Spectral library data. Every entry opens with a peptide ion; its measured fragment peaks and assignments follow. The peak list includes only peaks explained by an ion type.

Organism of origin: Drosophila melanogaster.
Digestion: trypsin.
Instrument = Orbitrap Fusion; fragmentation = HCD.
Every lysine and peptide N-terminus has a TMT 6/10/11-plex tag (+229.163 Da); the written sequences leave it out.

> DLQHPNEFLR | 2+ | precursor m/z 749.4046
{158.09, 5} [y(1)-NH3]
{175.12, 41} [y(1)]
{212.10, 16} [PN internal]
{230.17, 33} [cleaved tag]
{235.12, 6} [HP internal]
{271.18, 5} [y(2)-NH3]
{288.20, 5} [y(2)]
{341.15, 26} [PNE internal]
{345.20, 72} [b(1)]
{391.16, 5} [NEF internal]
{418.24, 4} [y(3)-NH3]
{430.29, 19} [a(2)]
{435.27, 24} [y(3)]
{458.28, 39} [b(2)]
{467.75, 13} [b(6) 2+]
{488.21, 19} [PNEF internal]
{532.27, 26} [b(7) 2+]
{558.34, 21} [a(3)]
{564.31, 6} [y(4)]
{586.34, 100} [b(3)]
{601.30, 7} [PNEFL internal]
{605.81, 12} [b(8) 2+]
{661.33, 9} [y(5)-NH3]
{678.35, 4} [y(5)]
{695.40, 34} [a(4)]
{723.40, 64} [b(4)]
{740.40, 6} [precursor-H2O 2+]
{740.89, 15} [precursor-NH3 2+]
{758.38, 15} [y(6)-NH3]
{775.41, 84} [y(6)]
{895.44, 6} [y(7)-NH3]
{912.47, 35} [y(7)]
{1023.50, 7} [y(8)-NH3]
{1035.54, 4} [a(7)]
{1040.53, 15} [y(8)]
{1063.54, 7} [b(7)]
{1153.61, 48} [y(9)]
{1210.60, 4} [b(8)]
Certainty: almost certain, 99%

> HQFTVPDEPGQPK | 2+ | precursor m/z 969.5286
{213.09, 3} [PD internal]
{230.17, 59} [cleaved tag]
{283.14, 6} [PGQ internal]
{339.23, 13} [a(1)]
{342.13, 7} [PDE internal]
{367.23, 37} [b(1)]
{376.28, 8} [y(1)]
{467.29, 7} [a(2)]
{473.33, 100} [y(2)]
{495.29, 34} [b(2)]
{583.38, 2} [y(3)-H2O]
{584.36, 5} [y(3)-NH3]
{601.39, 3} [y(3)]
{614.36, 8} [a(3)]
{624.26, 4} [PDEPGQ internal]
{642.36, 21} [b(3)]
{658.41, 4} [y(4)]
{715.41, 7} [a(4)]
{725.39, 15} [b(4)-H2O]
{738.43, 4} [y(5)-NH3]
{743.40, 39} [b(4)]
{755.46, 38} [y(5)]
{814.48, 13} [a(5)]
{824.46, 12} [b(5)-H2O]
{842.47, 31} [b(5)]
{866.49, 9} [y(6)-H2O]
{884.50, 11} [y(6)]
{961.02, 2} [precursor-NH3 2+]
{999.53, 2} [y(7)]
{1054.55, 11} [b(7)]
{1078.57, 2} [y(8)-H2O]
{1079.56, 3} [y(8)-NH3]
{1096.58, 27} [y(8)]
{1155.60, 1} [a(8)]
{1183.60, 6} [b(8)]
{1195.65, 2} [y(9)]
{1196.65, 3} [y(9) isotope]
{1296.70, 2} [y(10)]
{1297.70, 2} [y(10) isotope]
{1443.77, 1} [y(11)]
{1444.77, 2} [y(11) isotope]
{1465.73, 2} [b(11)]
{1466.73, 3} [b(11) isotope]
Certainty: almost certain, 99%

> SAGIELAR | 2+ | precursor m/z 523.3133
{157.11, 2} [y(1)-H2O]
{157.13, 2} [LA-CO internal]
{158.09, 16} [y(1)-NH3]
{175.12, 69} [y(1)]
{185.13, 3} [LA internal]
{215.14, 2} [IE-CO internal]
{229.13, 17} [y(2)-NH3]
{230.17, 37} [cleaved tag]
{243.13, 3} [IE internal]
{246.16, 6} [y(2)]
{289.21, 7} [a(1)]
{300.16, 2} [GIE internal]
{317.20, 14} [b(1)]
{342.21, 8} [y(3)-NH3]
{359.24, 28} [y(3)]
{371.19, 3} [AGIE internal]
{388.24, 8} [b(2)]
{445.26, 30} [b(3)]
{471.26, 2} [y(4)-NH3]
{488.28, 4} [y(4)]
{514.31, 10} [precursor-H2O 2+]
{530.35, 13} [a(4)]
{558.35, 40} [b(4)]
{601.37, 2} [y(5)]
{658.39, 11} [y(6)]
{659.39, 14} [a(5)]
{669.38, 2} [b(5)-H2O]
{687.39, 100} [b(5)]
{729.43, 15} [y(7)]
{772.48, 5} [a(6)]
{782.46, 2} [b(6)-H2O]
{800.47, 31} [b(6)]
{871.51, 10} [b(7)]
Certainty: almost certain, 99%

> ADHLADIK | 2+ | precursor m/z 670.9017
{223.16, 2} [HL-CO internal]
{230.17, 89} [cleaved tag]
{251.15, 4} [HL internal]
{253.09, 6} [DH internal]
{273.21, 33} [a(1)]
{301.21, 100} [b(1)]
{366.18, 3} [DHL internal]
{376.28, 35} [y(1)]
{416.23, 95} [b(2)]
{426.72, 3} [b(6) 2+]
{437.21, 6} [DHLA internal]
{489.36, 73} [y(2)]
{525.30, 13} [a(3)]
{553.29, 47} [b(3)]
{604.39, 19} [y(3)]
{638.38, 11} [a(4)]
{661.90, 8} [precursor-H2O 2+]
{666.38, 27} [b(4)]
{675.42, 39} [y(4)]
{737.42, 15} [b(5)]
{788.51, 20} [y(5)]
{834.43, 3} [b(6)-H2O]
{852.44, 57} [b(6)]
{925.57, 30} [y(6)]
{965.53, 10} [b(7)]
{1040.60, 6} [y(7)]
Certainty: almost certain, 99%

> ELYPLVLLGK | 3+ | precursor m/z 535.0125
{136.08, 4} [Y immonium]
{183.15, 2} [PL-CO internal]
{185.16, 2} [LV-CO internal]
{199.18, 5} [LL-CO internal]
{211.14, 3} [PL internal]
{213.16, 1} [LV internal]
{227.18, 1} [LL internal]
{230.17, 8} [cleaved tag]
{310.21, 1} [PLV internal]
{331.22, 1} [a(1)]
{359.21, 7} [b(1)]
{376.28, 10} [y(1)]
{433.30, 100} [y(2)]
{444.30, 3} [a(2)]
{472.30, 21} [b(2)]
{546.38, 46} [y(3)]
{607.37, 5} [a(3)]
{635.36, 89} [b(3)]
{659.47, 24} [y(4)]
{732.41, 9} [b(4)]
{758.53, 6} [y(5)]
{817.50, 10} [a(5)]
{845.50, 68} [b(5)]
{916.57, 6} [a(6)]
{944.57, 27} [b(6)]
{1057.65, 4} [b(7)]
Certainty: almost certain, 99%